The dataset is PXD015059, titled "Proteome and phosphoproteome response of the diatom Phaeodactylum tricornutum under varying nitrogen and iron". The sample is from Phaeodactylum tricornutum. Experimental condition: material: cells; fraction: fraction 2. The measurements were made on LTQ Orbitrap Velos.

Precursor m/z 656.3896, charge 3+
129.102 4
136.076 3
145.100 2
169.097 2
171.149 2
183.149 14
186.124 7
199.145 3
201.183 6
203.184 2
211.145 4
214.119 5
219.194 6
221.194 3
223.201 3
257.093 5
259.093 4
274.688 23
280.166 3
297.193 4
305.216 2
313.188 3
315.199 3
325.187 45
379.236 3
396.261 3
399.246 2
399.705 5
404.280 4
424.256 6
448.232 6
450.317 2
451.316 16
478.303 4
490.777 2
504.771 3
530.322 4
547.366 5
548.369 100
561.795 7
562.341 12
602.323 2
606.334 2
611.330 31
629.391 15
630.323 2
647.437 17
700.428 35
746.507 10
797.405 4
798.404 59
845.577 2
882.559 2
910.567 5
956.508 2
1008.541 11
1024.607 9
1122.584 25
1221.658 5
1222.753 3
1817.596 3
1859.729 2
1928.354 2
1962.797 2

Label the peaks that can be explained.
{"y1": 451.316, "y2": 548.369, "y2^2+": 274.688, "y3": 647.437, "y4": 746.507, "y5": 845.577, "b1": 404.280, "b5": 798.404, "b7": 1008.541, "b8": 1122.584, "b9": 1221.658, "b3-H3PO4": 530.322, "b4-H3PO4": 629.391, "b5-H3PO4": 700.428, "b7-H3PO4": 910.567, "b8-H3PO4": 1024.607, "b10-H3PO4": 1222.753, "AP internal": 169.097, "VV-CO internal": 171.149, "PI-CO internal": 183.149, "NV-CO internal": 186.124, "VV internal": 199.145, "PI internal": 211.145, "NV internal": 214.119, "NVV internal": 313.188, "PIN internal": 325.187, "PINV internal": 424.256, "intact tag": 305.216}

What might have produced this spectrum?
* [iTRAQ8plex]-VGS[Phospho]VAPINVVVPK[iTRAQ8plex]	confident, 99%

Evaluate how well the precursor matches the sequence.
theoretical_mz=656.3899; error=-0.4 ppm.

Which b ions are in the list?
b1, b5, b7, b8 and b9.

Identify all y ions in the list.
y1, y2, y3, y4 and y5.